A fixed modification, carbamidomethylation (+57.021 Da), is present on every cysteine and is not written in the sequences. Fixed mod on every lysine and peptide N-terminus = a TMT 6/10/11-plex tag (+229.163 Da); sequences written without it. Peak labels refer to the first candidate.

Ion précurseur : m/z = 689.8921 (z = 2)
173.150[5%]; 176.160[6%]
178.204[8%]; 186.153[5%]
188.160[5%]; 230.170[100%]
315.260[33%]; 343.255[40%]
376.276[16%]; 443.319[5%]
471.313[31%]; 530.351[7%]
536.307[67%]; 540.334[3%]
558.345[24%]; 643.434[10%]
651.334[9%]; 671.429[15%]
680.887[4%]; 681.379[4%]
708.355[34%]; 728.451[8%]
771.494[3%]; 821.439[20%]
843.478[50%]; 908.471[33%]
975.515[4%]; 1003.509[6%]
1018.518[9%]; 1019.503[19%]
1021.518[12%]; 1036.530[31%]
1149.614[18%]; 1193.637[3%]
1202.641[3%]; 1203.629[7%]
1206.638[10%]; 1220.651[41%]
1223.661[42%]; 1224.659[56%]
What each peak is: y1 at 376.28, y2 at 536.31, y3 at 651.33, y4 at 708.36, y5 at 821.44, y6 at 908.47, y7 at 1036.53, b1 at 343.26, b2 at 471.31, b3 at 558.35, b4 at 671.43, b5 at 728.45, b6 at 843.48, b7 at 1003.51, y7-H2O at 1018.52, y7-NH3 at 1019.50, b3-H2O at 540.33, a1 at 315.26, a2 at 443.32, a3 at 530.35, a4 at 643.43, a7 at 975.52, prec-H2O^2 at 680.89, prec-NH3^2 at 681.38, intact tag at 230.17
Best hit: IQSLGDCK
Probability correct: 0.99
Mods: only the fixed ones
Formula: C53[13C]8H105N13[15N]2O18S
Calculated mass: 1377.7692 Da
Matched intensity: 72%
Backbone bonds with an ion: 7 of 7
From protein: Alanine--tRNA ligase, cytoplasmic (Aars1, Q8BGQ7)
Location: 397-404
Protein's organism: Mus musculus
Measured neutral mass: 1377.770 Da

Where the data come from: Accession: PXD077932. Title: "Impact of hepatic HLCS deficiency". This sample is of Mus musculus origin. Sample details: run type: fraction series; material: liver; genotype: Hlcs floxed; time: 24 h fasted; tmt mix: eGFP-injected control and iCre-injected Hlcs liver knockout; fraction: 6. Cleavage enzyme: trypsin. Setup: Orbitrap Fusion Lumos, HCD.